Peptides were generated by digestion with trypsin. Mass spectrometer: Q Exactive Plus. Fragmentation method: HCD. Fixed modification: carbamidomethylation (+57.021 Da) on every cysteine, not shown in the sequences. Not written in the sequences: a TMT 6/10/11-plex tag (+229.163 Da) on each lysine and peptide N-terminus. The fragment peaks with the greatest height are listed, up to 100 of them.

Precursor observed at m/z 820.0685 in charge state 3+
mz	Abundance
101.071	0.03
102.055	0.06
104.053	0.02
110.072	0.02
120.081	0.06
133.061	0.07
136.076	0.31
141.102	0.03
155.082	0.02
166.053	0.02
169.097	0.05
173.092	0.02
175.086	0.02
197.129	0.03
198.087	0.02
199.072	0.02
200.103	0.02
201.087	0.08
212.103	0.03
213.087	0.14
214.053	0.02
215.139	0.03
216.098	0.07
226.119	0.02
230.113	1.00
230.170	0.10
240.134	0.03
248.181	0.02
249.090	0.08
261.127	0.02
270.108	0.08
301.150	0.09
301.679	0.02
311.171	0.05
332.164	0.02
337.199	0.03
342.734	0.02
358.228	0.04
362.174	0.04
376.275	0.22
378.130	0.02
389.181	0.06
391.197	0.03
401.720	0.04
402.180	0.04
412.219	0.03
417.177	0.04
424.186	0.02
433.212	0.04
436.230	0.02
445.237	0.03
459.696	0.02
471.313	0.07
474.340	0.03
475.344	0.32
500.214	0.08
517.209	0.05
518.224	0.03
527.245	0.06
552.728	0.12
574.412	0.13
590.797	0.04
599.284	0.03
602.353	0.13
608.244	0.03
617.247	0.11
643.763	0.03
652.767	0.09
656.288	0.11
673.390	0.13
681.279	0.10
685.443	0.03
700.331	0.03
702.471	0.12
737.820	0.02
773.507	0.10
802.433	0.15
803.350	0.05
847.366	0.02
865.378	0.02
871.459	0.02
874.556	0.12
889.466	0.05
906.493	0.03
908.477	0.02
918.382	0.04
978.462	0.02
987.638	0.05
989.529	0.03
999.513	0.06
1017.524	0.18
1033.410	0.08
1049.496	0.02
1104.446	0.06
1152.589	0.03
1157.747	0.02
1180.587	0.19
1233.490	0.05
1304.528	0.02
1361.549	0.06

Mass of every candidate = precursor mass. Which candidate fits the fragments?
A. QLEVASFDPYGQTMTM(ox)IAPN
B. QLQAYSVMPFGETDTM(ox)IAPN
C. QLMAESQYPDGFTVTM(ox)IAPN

C, namely QLMAESQYPDGFTVTM(ox)IAPN.

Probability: 0.99
Ions assigned:
mz,ion
101.071,Imm-Q
102.055,Imm-E
104.053,Imm-M
120.081,Imm-F
133.061,y1+
136.076,Imm-Y
141.102,internal-AP-CO
169.097,internal-AP
173.092,internal-AE-CO
198.087,internal-SQ-H2O
201.087,internal-AE
212.103,y2-H2O+
213.087,y2-NH3+
216.098,internal-SQ
230.113,y2+
230.170,cleaved tag
249.090,internal-TM(ox)
261.127,internal-M(ox)I
270.108,internal-PDG
301.150,y3+
332.164,internal-M(ox)IA
358.228,b1+
362.174,internal-TM(ox)I
389.181,internal-QYP
417.177,internal-PDGF
433.212,internal-TM(ox)IA
471.313,b2+
518.224,internal-PDGFT
602.353,b3+
673.390,b4+
802.433,b5+
871.459,b6-H2O+
889.466,b6+
989.529,a7+
999.513,b7-H2O+
1017.524,b7+
1049.496,y10-NH3+
1152.589,a8+
1180.587,b8+